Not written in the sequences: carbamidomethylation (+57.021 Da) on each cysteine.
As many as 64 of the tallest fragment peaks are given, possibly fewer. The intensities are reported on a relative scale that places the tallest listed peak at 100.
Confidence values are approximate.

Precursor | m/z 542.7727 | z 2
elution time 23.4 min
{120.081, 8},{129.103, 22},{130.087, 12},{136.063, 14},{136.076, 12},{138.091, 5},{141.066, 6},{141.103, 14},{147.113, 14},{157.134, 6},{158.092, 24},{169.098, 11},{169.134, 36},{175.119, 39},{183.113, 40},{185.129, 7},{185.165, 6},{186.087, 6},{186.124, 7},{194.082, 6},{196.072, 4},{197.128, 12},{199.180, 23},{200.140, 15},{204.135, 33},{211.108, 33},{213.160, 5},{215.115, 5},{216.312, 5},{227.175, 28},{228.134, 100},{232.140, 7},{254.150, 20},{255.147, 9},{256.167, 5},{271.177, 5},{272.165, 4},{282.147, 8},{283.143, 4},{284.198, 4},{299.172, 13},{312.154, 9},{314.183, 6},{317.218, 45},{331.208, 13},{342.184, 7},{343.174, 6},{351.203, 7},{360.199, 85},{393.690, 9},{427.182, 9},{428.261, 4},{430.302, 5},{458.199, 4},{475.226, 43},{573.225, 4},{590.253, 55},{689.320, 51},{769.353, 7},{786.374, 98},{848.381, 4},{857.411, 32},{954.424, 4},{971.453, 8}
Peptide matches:
- LNAPVDDQGR (almost certain)
PTMs: none; Molecular formula: C44H73N15O17; Monoisotopic mass: 1083.5309 Da; Mass error: -0.0 ppm; Share of listed intensity explained: 65%; Protein: Phosphate acetyltransferase (pta, B4EZE0); Position in protein: 173-182; Protein's organism: Proteus mirabilis; Observed mass: 1083.531 Da; Residues whose order the peaks leave open: none
Matched peaks: 141.103 -> internal AP-CO, 158.092 -> y1-NH3, 169.098 -> internal AP, 169.134 -> internal PV-CO, 175.119 -> y1, 186.087 -> internal NA, 197.128 -> internal PV, 200.140 -> a2, 211.108 -> b2-NH3, 215.115 -> y2-NH3, 228.134 -> b2, 232.140 -> y2, 271.177 -> a3, 282.147 -> b3-NH3, 299.172 -> b3, 312.154 -> internal PVD, 343.174 -> y3-NH3, 360.199 -> y3, 393.690 -> y7 2+, 427.182 -> internal PVDD, 458.199 -> y4-NH3, 475.226 -> y4, 573.225 -> y5-NH3, 590.253 -> y5, 689.320 -> y6, 769.353 -> y7-NH3, 786.374 -> y7, 857.411 -> y8, 954.424 -> y9-NH3, 971.453 -> y9

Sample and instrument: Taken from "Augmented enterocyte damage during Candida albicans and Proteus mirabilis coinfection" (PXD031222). Species in the dataset: Candida albicans and Proteus mirabilis HI4320. Conditions of this sample: strain: HI4320; medium: KBM cell culture medium; treatment: none (unconditioned medium); time: 5 h. Digest: trypsin. What were the spectra measured on? Q Exactive HF.